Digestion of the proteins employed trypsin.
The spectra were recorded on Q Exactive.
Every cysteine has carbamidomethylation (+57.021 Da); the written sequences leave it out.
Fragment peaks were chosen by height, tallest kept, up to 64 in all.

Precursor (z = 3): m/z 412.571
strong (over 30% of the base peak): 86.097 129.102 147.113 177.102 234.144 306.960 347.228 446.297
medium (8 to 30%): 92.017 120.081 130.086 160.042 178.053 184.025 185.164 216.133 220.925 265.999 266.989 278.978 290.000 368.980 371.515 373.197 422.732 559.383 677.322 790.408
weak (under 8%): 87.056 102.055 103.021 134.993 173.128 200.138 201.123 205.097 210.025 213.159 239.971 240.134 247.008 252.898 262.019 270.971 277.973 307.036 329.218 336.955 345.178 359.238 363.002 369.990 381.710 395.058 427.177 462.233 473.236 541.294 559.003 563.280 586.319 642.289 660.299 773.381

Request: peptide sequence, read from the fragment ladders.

The precursor's neutral mass is 1234.691 Da, given m/z 412.571 and charge 3+.

In the y series, reading runs from the C-terminus and begins at water plus a proton (19.018):
y1 147.113: +128.095 = K
y2 234.144: +87.031 = S
y3 347.228: +113.084 = L/I
y4 446.297: +99.069 = V
y5 559.383: +113.086 = L/I
What remains between the final y ion and the whole peptide (MH+)? 676.32 = unidentified residues

b series, read from the N-terminus, beginning at a proton (1.007):
b2 205.097: +204.090 = maybe F + G; order not shown
b4 462.233: +257.136 = maybe A + W, or E + K, or R + T; order not shown
b5 563.280: +101.047 = T
b6 677.322: +114.042 = N
b7 790.408: +113.086 = L/I

Sequence with mass gaps: <204.090><257.136>TNLVLSK. L stands for leucine or isoleucine, which have the same mass.

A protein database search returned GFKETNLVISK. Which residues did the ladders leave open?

204.090 Da is GF, whose residues add up to 204.090.
257.136 Da is KE, whose residues add up to 257.138.
Whole peptide: calculated 1234.692 Da, measured 1234.691.

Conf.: almost certain
Ions assigned: 86.097 is imm. L/I, 87.056 is imm. N, 102.055 is imm. E, 120.081 is imm. F, 129.102 is y1-H2O, 130.086 is y1-NH3, 147.113 is y1, 173.128 is internal IS-CO, 177.102 is a2, 185.164 is internal LV-CO, 201.123 is internal IS, 205.097 is b2, 213.159 is internal LV, 216.133 is y2-H2O, 234.144 is y2, 329.218 is y3-H2O, 347.228 is y3, 446.297 is y4, 462.233 is b4, 473.236 is internal KETN, 559.383 is y5, 563.280 is b5, 660.299 is b6-NH3, 677.322 is b6, 773.381 is b7-NH3, 790.408 is b7